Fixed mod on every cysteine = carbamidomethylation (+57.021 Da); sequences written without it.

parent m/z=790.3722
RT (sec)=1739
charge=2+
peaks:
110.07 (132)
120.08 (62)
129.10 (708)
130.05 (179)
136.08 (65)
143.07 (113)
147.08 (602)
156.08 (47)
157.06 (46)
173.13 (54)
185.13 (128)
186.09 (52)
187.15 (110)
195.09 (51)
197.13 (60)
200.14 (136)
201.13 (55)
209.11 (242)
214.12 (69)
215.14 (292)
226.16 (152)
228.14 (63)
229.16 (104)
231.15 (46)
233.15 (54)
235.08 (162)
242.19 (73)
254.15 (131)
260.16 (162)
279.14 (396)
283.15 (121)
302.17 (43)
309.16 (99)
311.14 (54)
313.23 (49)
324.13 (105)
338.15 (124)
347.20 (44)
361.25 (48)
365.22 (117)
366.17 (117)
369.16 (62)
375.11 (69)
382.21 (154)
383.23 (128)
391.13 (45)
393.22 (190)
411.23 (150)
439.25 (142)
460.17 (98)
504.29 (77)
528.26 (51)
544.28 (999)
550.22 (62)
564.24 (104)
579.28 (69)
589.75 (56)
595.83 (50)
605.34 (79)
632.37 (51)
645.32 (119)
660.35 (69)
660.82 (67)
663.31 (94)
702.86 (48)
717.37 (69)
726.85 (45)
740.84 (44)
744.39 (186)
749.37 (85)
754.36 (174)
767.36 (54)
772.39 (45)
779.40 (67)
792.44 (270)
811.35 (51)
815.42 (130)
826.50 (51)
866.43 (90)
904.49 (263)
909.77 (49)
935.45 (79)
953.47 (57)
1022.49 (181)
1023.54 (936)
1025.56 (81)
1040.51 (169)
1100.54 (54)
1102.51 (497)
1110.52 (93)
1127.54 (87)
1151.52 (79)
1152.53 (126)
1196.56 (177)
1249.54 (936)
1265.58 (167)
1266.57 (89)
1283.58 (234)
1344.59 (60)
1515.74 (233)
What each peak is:
* 120.08 = F immonium
* 215.14 = y2-64
* 242.19 = b2
* 279.14 = y2
* 302.17 = y3-64
* 366.17 = y3
* 504.29 = b4
* 605.34 = b5
* 779.40 = b7
* 866.43 = b8
* 935.45 = b9-18
* 953.47 = b9
* 1022.49 = b10-18
* 1040.51 = b10
* 1110.52 = b11-17
* 1127.54 = b11
* 1196.56 = b12-18
* 1283.58 = b13-18
Best candidate: KIFDTSSSSSSSSM(+15.99)L, 0.90
Mods: oxidation on M14
Chemical formula: C64H106N16O28S
Calculated mass: 1578.7083 Da
Error: +13.6 ppm
Explained intensity: 16%
Cleavage: one end was not made by the enzyme
Residues whose order the peaks leave open: K1-I2, F3-D4, M14-L15

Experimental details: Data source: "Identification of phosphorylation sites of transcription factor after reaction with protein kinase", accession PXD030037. Sample from Malus domestica. Recorded for this sample: extract: in-gel chymotrypsin digest. The protease used was chymotrypsin. Acquired on Q Exactive.